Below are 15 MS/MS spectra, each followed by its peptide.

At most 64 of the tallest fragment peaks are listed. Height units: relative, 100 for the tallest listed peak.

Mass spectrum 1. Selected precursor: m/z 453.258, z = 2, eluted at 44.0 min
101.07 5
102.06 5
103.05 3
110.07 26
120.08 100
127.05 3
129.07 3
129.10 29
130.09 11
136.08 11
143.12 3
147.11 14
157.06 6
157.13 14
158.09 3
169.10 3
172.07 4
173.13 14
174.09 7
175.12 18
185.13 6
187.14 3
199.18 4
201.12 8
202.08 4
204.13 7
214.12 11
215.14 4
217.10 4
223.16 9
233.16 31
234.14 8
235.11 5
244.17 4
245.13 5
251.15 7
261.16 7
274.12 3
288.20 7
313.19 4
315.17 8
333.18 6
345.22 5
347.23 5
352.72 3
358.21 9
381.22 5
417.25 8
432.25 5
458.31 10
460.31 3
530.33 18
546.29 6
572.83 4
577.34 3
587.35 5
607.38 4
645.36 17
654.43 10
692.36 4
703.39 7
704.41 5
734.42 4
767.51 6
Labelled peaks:
147.11	y1
204.13	y2
333.18	y3
432.25	y4
546.29	y5
645.36	y6
261.16	b2
129.10	y1-H2O
130.09	y1-NH3
315.17	y3-H2O
233.16	a2
313.19	int(VNV)
102.06	E immonium
120.08	F immonium
Putative peptide: FIVNVEGK, probability 0.99
Matched intensity: 43%
Protein: Leucine-rich PPR motif-containing protein, mitochondrial (bsf, Q9VJ86)

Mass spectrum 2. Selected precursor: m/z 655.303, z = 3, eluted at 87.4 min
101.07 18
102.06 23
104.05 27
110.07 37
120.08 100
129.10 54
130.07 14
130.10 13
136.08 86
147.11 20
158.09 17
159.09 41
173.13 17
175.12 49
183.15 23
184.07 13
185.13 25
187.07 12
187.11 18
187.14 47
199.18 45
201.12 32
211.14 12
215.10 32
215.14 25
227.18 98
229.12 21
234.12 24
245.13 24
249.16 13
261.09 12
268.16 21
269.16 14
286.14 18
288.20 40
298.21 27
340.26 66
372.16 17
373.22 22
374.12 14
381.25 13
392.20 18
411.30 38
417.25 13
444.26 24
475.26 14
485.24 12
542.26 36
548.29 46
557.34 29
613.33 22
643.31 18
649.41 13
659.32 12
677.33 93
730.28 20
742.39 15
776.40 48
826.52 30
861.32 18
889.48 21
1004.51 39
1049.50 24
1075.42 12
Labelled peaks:
175.12	y1
288.20	y2
548.29	y4
677.33	y5
776.40	y6
889.48	y7
1004.51	y8
215.10	b2
286.14	b3
730.28	b7
861.32	b8
1075.42	b10
158.09	y1-NH3
659.32	y5-H2O
187.11	a2
374.12	int(DEE)
102.06	E immonium
104.05	M immonium
Putative peptide: VDAADEEMVDLVEMEIR, probability 0.99
Matched intensity: 29%

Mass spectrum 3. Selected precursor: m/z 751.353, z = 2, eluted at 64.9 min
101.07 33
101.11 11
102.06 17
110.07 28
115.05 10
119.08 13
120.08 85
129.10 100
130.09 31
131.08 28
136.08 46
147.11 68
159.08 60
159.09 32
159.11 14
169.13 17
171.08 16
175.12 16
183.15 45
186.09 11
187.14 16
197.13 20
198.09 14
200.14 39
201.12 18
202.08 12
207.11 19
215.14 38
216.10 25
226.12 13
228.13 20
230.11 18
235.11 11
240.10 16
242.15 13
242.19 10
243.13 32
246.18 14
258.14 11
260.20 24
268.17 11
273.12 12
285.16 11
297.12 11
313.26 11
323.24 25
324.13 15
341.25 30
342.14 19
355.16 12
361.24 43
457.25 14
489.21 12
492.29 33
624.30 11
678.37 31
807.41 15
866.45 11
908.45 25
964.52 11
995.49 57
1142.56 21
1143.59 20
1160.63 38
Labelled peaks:
147.11	y1
260.20	y2
361.24	y3
492.29	y4
678.37	y5
807.41	y6
908.45	y7
995.49	y8
1142.56	y9
159.08	b2
216.10	b3
273.12	b4
129.10	y1-H2O
130.09	y1-NH3
242.19	y2-H2O
198.09	b3-H2O
342.14	b5-H2O
489.21	b6-H2O
131.08	a2
115.05	int(GG)
187.14	int(TL-CO)
197.13	int(TL-H2O)
202.08	int(GGS)
207.11	int(SF-CO)
215.14	int(TL)
235.11	int(SF)
101.11	K immonium
102.06	E immonium
120.08	F immonium
159.09	W immonium
Putative peptide: TGGGSFSTEWMTLK, probability 0.99
Matched intensity: 58%
Protein: Replication protein A 70 kDa DNA-binding subunit (RPA1, Q24492)

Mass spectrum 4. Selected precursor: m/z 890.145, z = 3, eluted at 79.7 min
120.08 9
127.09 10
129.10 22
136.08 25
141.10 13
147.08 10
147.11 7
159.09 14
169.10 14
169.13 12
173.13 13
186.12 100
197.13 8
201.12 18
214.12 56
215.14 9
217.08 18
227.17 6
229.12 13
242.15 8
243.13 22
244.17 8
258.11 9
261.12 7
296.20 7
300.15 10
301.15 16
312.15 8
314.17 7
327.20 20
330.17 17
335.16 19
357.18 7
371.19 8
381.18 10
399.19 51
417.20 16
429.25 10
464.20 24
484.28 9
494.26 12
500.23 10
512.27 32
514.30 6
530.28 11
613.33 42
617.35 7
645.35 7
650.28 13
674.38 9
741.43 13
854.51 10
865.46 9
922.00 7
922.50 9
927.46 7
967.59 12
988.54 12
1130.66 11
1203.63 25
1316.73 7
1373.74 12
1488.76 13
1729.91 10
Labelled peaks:
147.11	y1
674.38	y6
988.54	y9
1203.63	y11
1316.73	y12
1373.74	y13
1488.76	y14
1729.91	y17
865.46	y17^2
922.00	y18^2
214.12	b2
327.20	b3
129.10	y1-H2O
186.12	a2
242.15	int(LGA)
258.11	int(ADA)
300.15	int(DAL)
314.17	int(LEA)
357.18	int(VQE)
371.19	int(ADAL)
922.50	y18^2 isotope
Putative peptide: NVLEADALLGAIDGISQSQVQEAAKK, probability 0.90
Matched intensity: 37%
Protein: AT02348p (UQCR-C2, Q9VV75)

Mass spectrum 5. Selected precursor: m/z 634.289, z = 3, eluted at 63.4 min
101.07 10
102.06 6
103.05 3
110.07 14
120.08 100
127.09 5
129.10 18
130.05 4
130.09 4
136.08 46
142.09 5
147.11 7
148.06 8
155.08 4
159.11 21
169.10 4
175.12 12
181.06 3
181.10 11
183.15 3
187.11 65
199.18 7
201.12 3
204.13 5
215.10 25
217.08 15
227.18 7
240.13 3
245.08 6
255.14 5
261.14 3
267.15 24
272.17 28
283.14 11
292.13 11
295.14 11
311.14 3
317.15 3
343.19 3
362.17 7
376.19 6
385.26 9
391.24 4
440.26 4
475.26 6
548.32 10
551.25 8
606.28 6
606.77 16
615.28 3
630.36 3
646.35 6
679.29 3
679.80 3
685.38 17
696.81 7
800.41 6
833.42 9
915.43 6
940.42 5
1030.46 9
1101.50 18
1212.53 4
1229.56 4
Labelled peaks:
175.12	y1
272.17	y2
385.26	y3
548.32	y4
685.38	y5
343.19	y5^2
800.41	y6
915.43	y7
1030.46	y8
1101.50	y9
551.25	y9^2
1229.56	y10
615.28	y10^2
696.81	y11^2
215.10	b2
362.17	b3
255.14	y2-NH3
1212.53	y10-NH3
606.28	y10-H2O^2
606.77	y10-NH3^2
187.11	a2
267.15	int(FF-CO)
283.14	int(FY-CO)
292.13	int(YQ)
295.14	int(FF)
311.14	int(FY)
101.07	Q immonium
110.07	H immonium
120.08	F immonium
136.08	Y immonium
Putative peptide: DVFFYQADDDHYIPR, probability 0.99
Matched intensity: 71%
Protein: Tubulin gamma-1 chain (gammaTub23C, P23257)

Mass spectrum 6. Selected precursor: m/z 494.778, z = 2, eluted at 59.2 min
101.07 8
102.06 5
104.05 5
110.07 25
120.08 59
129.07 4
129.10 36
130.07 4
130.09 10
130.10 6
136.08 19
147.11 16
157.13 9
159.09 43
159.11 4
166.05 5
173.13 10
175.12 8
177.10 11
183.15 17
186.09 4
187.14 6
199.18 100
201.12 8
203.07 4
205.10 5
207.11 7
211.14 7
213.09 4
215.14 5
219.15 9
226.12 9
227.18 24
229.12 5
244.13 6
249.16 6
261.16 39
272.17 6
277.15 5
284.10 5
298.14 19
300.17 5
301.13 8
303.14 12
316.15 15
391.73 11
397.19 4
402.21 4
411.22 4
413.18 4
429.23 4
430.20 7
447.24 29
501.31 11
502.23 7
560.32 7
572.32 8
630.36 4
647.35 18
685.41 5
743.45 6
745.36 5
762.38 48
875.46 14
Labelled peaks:
147.11	y1
261.16	y2
447.24	y3
560.32	y4
647.35	y5
762.38	y6
875.46	y7
227.18	b2
429.23	b4
129.10	y1-H2O
130.09	y1-NH3
244.13	y2-NH3
430.20	y3-NH3
745.36	y6-NH3
411.22	b4-H2O
199.18	a2
173.13	int(SL-CO)
201.12	int(SL)
203.07	int(DS)
229.12	int(LD)
298.14	int(LDS-H2O)
300.17	int(LW)
301.13	int(WN)
316.15	int(LDS)
502.23	int(DSLW)
159.09	W immonium
Putative peptide: LLDSLWNK, probability 0.99
Matched intensity: 59%
Protein: COP9 signalosome complex subunit 5 (CSN5, Q9XZ58)

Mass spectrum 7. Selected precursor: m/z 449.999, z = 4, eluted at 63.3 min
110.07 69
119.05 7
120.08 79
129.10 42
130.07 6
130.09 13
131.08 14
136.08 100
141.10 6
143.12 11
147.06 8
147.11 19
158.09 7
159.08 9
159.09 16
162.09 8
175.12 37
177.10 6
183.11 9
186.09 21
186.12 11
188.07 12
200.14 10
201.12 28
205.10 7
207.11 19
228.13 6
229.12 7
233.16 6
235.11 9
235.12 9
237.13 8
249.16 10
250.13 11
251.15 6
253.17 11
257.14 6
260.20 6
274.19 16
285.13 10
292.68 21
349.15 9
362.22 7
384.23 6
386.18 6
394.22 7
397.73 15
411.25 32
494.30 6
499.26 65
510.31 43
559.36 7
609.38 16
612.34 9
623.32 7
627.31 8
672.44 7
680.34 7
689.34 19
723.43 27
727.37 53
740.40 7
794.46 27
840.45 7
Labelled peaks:
175.12	y1
274.19	y2
411.25	y3
510.31	y4
609.38	y5
723.43	y6
362.22	y6^2
794.46	y7
397.73	y7^2
384.23	b3
499.26	b4
250.13	b4^2
612.34	b5
727.37	b6
840.45	b7
158.09	y1-NH3
394.22	y3-NH3
253.17	b2-NH3
186.09	int(AN)
201.12	int(DL-CO)
207.11	int(YA-CO)
229.12	int(DL)
235.11	int(YA)
237.13	int(VH)
349.15	int(YAN)
386.18	int(RND)
110.07	H immonium
136.08	Y immonium
Putative peptide: LRNDLDLYANVVHVR, probability 0.99
Matched intensity: 60%
Protein: Isocitric dehydrogenase subunit beta (Idh3b, Q9VD58)

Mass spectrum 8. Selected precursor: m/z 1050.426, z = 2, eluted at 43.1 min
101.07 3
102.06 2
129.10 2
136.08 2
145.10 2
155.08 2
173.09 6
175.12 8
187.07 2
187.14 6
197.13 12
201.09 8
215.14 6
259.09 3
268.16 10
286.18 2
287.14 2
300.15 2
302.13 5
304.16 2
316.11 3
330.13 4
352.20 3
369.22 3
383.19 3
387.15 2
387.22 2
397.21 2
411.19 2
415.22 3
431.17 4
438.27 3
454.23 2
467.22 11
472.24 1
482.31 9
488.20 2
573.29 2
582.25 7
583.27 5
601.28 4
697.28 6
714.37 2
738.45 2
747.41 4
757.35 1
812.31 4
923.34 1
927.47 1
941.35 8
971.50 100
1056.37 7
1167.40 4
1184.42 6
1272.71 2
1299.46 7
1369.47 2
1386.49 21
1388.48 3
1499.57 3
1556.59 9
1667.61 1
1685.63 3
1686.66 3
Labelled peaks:
175.12	y1
304.16	y2
467.22	y3
582.25	y4
697.28	y5
812.31	y6
941.35	y7
1056.37	y8
1184.42	y9
1299.46	y10
1386.49	y11
1499.57	y12
1556.59	y13
1685.63	y14
215.14	b2
286.18	b3
415.22	b4
601.28	b6
714.37	b7
287.14	y2-NH3
923.34	y7-H2O
1167.40	y9-NH3
1369.47	y11-NH3
1667.61	y14-H2O
197.13	b2-H2O
268.16	b3-H2O
397.21	b4-H2O
583.27	b6-H2O
187.14	a2
387.22	a4
573.29	a6
145.10	int(TA-CO)
155.08	int(TA-H2O)
173.09	int(TA)
187.07	int(EG)
201.09	int(AE)
259.09	int(EE)
300.15	int(EGL)
302.13	int(TAE)
316.11	int(EEG)
330.13	int(AEE)
387.15	int(AEEG)
431.17	int(TAEE)
101.07	Q immonium
102.06	E immonium
136.08	Y immonium
Putative peptide: ITAEEGLSDQDEDDDYER, probability 0.99
Matched intensity: 60%
Protein: Protein 60A (gbb, P27091)

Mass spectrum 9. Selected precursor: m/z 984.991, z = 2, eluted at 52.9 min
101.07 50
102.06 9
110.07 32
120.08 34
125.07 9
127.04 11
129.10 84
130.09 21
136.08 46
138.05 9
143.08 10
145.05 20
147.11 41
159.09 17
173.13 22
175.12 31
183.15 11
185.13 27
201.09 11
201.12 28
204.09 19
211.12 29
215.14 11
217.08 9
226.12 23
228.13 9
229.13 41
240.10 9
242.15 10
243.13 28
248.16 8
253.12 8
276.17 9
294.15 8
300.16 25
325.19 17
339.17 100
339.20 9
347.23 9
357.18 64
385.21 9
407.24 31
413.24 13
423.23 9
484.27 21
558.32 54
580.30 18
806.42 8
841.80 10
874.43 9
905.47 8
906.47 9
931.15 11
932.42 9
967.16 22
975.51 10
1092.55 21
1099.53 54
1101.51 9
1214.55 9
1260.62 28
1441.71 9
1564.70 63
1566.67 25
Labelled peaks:
147.11	y1
558.32	y5
1099.53	y10
1214.55	y11
185.13	b2
413.24	b4
484.27	b5
129.10	y1-H2O
130.09	y1-NH3
101.07	Q immonium
102.06	E immonium
Putative peptide: AIVEALSADPEGEEPSVQK, probability 0.90
Matched intensity: 27%
Protein: LD43724p (Mink, Q9VC08)

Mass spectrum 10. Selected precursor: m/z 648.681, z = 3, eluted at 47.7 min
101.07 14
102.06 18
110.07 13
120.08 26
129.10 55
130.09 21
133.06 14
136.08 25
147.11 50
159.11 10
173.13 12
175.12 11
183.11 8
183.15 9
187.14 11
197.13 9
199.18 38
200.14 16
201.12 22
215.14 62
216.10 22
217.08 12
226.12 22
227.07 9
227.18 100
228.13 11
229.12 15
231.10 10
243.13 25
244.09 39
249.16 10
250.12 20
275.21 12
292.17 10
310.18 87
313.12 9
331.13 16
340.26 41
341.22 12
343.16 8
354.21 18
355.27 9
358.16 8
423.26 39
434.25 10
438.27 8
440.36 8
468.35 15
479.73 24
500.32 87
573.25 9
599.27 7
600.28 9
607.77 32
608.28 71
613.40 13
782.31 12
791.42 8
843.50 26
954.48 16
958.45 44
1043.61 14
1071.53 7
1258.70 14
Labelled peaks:
147.11	y1
275.21	y2
500.32	y4
613.40	y5
843.50	y7
1043.61	y9
1258.70	y11
243.13	b2
358.16	b3
573.25	b5
129.10	y1-H2O
130.09	y1-NH3
215.14	a2
313.12	int(DTN-H2O)
331.13	int(DTN)
354.21	int(PQK)
101.07	Q immonium
102.06	E immonium
Putative peptide: LEDTNISQSITEIPQKK, probability 0.99
Matched intensity: 33%
Protein: Mediator of RNA polymerase II transcription subunit 26 (MED26, Q9V4F9)

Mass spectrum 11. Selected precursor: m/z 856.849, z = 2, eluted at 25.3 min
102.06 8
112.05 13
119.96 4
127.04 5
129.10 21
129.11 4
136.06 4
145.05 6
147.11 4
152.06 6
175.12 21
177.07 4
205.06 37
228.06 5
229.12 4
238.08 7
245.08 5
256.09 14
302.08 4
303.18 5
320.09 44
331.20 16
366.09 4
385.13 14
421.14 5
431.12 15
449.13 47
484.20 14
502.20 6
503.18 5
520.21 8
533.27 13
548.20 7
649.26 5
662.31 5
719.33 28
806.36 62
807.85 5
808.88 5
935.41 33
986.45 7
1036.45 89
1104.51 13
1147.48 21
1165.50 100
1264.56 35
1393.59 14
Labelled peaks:
175.12	y1
533.27	y4
662.31	y5
719.33	y6
806.36	y7
935.41	y8
1036.45	y9
1165.50	y10
1264.56	y11
205.06	b2
320.09	b3
449.13	b4
548.20	b5
1147.48	y10-H2O
256.09	b3-CH4SO
302.08	b3-H2O
385.13	b4-CH4SO
431.12	b4-H2O
484.20	b5-CH4SO
177.07	a2
421.14	a4
520.21	a5
229.12	int(EV)
245.08	int(DE)
102.06	E immonium
Putative peptide: M[+15.9949]GDEVETESGEQTER, probability 0.99
Matched intensity: 79%

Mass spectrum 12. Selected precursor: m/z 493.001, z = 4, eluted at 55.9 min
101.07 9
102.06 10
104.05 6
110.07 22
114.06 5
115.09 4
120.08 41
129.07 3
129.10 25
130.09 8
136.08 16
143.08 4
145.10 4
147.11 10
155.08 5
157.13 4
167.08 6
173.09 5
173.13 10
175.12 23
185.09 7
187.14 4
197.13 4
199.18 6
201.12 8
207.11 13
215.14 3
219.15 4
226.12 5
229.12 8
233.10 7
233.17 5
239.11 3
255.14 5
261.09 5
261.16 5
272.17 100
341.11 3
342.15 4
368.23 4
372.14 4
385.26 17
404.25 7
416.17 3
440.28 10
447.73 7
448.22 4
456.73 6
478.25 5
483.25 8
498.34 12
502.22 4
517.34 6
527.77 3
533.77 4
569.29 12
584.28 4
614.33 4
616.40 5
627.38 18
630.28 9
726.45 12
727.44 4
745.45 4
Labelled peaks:
175.12	y1
272.17	y2
502.22	y4
630.28	y5
239.11	b2
456.73	b8^2
527.77	b10^2
255.14	y2-NH3
447.73	b8-H2O^2
448.22	b8-NH3^2
483.25	b9-H2O^2
569.29	b11-H2O^2
115.09	int(AA-CO)
143.08	int(AA)
145.10	int(TA-CO)
155.08	int(TA-H2O)
173.09	int(TA)
101.07	Q immonium
102.06	E immonium
110.07	H immonium
120.08	F immonium
Putative peptide: HTKPEFTAAATALQDDPR, probability 0.90
Matched intensity: 48%

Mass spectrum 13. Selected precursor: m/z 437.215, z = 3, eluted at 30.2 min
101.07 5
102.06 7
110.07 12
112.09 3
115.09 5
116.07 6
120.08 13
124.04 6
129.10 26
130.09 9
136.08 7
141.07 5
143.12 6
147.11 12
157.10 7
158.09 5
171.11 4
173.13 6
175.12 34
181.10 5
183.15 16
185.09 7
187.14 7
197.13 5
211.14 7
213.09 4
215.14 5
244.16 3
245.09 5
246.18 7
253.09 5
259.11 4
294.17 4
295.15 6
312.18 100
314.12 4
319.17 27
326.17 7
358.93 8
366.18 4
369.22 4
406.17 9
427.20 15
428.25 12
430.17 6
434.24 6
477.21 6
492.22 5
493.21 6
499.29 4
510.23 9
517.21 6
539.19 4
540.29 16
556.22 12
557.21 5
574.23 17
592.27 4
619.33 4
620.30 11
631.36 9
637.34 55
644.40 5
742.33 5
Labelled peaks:
175.12	y1
312.18	y2
427.20	y3
540.29	y4
637.34	y5
319.17	y5^2
185.09	b2
517.21	b5
574.23	b6
158.09	y1-NH3
294.17	y2-H2O
295.15	y2-NH3
619.33	y5-H2O
314.12	b3-H2O
510.23	b6-CH4SO
556.22	b6-H2O
557.21	b6-NH3
157.10	a2
183.15	int(PL-CO)
197.13	int(VP)
211.14	int(PL)
245.09	int(PM[+15.9949])
253.09	int(DH)
366.18	int(LDH)
430.17	int(PM[+15.9949]GQ)
101.07	Q immonium
110.07	H immonium
112.09	R-NH3 immonium
Putative peptide: SPM[+15.9949]GQGVPLDHR, probability 0.99
Matched intensity: 62%
Protein: RNA-binding protein spenito (nito, Q7KMJ6)

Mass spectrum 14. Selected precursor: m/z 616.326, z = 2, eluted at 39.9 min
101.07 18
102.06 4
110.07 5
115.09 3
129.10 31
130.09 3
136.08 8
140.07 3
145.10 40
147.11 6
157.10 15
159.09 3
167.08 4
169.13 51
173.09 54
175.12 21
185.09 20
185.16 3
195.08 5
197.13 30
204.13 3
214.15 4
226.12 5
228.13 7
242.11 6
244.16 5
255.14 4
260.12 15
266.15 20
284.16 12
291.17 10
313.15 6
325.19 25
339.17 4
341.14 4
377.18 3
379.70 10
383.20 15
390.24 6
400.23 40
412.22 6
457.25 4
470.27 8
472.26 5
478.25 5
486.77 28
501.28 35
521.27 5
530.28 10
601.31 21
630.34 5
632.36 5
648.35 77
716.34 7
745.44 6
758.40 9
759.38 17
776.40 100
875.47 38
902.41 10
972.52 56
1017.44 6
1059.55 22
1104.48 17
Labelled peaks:
175.12	y1
400.23	y3
501.28	y4
648.35	y5
776.40	y6
875.47	y7
972.52	y8
486.77	y8^2
1059.55	y9
530.28	y9^2
173.09	b2
260.12	b3
383.20	y3-NH3
630.34	y5-H2O
758.40	y6-H2O
759.38	y6-NH3
379.70	y6-H2O^2
478.25	y8-NH3^2
521.27	y9-H2O^2
242.11	b3-H2O
339.17	b4-H2O
145.10	a2
157.10	int(SP-CO)
167.08	int(SP-H2O)
169.13	int(PV-CO)
185.09	int(SP)
197.13	int(PV)
226.12	int(PQ)
228.13	int(VQ)
266.15	int(SPV-H2O)
284.16	int(SPV)
325.19	int(PVQ)
377.18	int(QFT)
412.22	int(SPVQ)
472.26	int(PVQF)
101.07	Q immonium
Putative peptide: TASPVQFTPQR, probability 0.99
Matched intensity: 81%

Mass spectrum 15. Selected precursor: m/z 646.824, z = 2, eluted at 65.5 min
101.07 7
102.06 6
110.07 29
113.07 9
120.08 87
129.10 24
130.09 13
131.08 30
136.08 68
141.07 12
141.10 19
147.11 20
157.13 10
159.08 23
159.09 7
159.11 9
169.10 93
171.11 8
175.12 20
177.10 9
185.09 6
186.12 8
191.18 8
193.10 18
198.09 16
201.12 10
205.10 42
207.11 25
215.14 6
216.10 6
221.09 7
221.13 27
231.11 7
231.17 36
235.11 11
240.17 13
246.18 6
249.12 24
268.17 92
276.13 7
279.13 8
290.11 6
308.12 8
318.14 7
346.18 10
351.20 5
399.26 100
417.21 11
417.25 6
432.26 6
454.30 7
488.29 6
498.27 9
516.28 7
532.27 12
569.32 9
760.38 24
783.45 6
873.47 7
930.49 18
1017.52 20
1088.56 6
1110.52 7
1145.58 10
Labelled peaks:
175.12	y1
417.25	y3
532.27	y4
760.38	y6
873.47	y7
930.49	y8
1017.52	y9
1088.56	y10
1145.58	y11
205.10	b2
276.13	b3
177.10	a2
198.09	int(GAS-H2O)
216.10	int(GAS)
102.06	E immonium
120.08	F immonium
Putative peptide: FGASGLLDDIER, probability 0.90
Matched intensity: 25%

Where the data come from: The sample was taken from Drosophila melanogaster. Protease used: trypsin. Tandem mass spectra were obtained on Q Exactive by means of HCD fragmentation.